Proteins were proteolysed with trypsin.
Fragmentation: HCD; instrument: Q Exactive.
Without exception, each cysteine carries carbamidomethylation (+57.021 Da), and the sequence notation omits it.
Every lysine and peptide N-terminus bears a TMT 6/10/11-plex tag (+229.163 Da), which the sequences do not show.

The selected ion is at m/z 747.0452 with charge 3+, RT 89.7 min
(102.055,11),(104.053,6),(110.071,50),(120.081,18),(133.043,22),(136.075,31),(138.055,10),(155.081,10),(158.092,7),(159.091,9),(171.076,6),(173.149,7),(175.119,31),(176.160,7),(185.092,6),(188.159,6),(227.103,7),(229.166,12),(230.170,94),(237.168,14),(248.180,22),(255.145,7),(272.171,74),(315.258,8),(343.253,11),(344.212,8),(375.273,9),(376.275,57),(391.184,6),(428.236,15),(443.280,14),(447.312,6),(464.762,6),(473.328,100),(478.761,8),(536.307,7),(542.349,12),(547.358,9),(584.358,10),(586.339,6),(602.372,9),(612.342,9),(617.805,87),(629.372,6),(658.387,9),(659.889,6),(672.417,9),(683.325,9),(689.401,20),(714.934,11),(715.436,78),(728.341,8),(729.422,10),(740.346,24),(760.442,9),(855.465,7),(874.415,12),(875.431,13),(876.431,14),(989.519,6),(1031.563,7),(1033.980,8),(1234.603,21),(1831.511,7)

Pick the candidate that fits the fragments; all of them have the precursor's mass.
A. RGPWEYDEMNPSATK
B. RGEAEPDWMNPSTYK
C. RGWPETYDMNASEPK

(C)
b and y ions with a match: 3 for A, 1 for B and 14 for C.

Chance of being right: 0.99
What each peak is: 102.055 is immonium E; 104.053 is immonium M; 136.075 is immonium Y; 159.091 is immonium W; 230.170 is cleaved tag; 237.168 is y2²⁺; 376.275 is y1; 428.236 is b5²⁺; 473.328 is y2; 478.761 is b6²⁺; 584.358 is y3-H2O; 602.372 is y3; 612.342 is b3-NH3; 617.805 is b8²⁺; 629.372 is b3; 683.325 is b9²⁺; 689.401 is y4; 740.346 is b10²⁺; 760.442 is y5; 855.465 is b5; 1234.603 is b8